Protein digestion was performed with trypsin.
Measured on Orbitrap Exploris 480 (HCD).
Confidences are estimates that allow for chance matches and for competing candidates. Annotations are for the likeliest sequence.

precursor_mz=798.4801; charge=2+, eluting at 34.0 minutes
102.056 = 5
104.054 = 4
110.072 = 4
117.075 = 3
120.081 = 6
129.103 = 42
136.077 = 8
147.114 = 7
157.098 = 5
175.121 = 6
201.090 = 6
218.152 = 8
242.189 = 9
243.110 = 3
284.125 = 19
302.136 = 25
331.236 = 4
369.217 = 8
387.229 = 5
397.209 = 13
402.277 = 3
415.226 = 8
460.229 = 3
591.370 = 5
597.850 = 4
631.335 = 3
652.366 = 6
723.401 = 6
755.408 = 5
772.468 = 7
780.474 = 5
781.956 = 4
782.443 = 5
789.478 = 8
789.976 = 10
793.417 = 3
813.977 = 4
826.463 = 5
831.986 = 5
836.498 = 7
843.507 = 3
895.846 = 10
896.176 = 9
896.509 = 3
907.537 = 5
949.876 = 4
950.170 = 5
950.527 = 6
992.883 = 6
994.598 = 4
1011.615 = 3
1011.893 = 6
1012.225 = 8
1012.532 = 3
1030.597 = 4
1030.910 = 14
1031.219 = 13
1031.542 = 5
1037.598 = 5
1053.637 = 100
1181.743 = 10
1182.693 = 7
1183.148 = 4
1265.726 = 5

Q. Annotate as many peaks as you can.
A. {"147.114": "y1+ +K", "218.152": "y2+ +A", "331.236": "y3+ +L", "402.277": "y4+ +A", "772.468": "y8+", "843.507": "y9+ +A", "1053.637": "y11+ +PL", "1181.743": "y12+ +K", "591.370": "y12++", "201.090": "b2+ +EA", "302.136": "b3+ +T", "415.226": "b4+ +L", "994.598": "b10+", "597.850": "b12++ +AE", "1265.726": "b13+ +A", "129.103": "y1-H2O+", "826.463": "y9-NH3+", "284.125": "b3-H2O+", "397.209": "b4-H2O+", "102.056": "a1+", "387.229": "a4+", "789.478": "prec-H2O++", "789.976": "prec-NH3++", "242.189": "internal-LK"}

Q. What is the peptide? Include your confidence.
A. {"EATLKPLAGIAEALAK": 0.99}

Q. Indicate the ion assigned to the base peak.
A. The ion at m/z 1053.637 is y11+, corresponding to the last 11 residues (PLAGIAEALAK), charge 1+.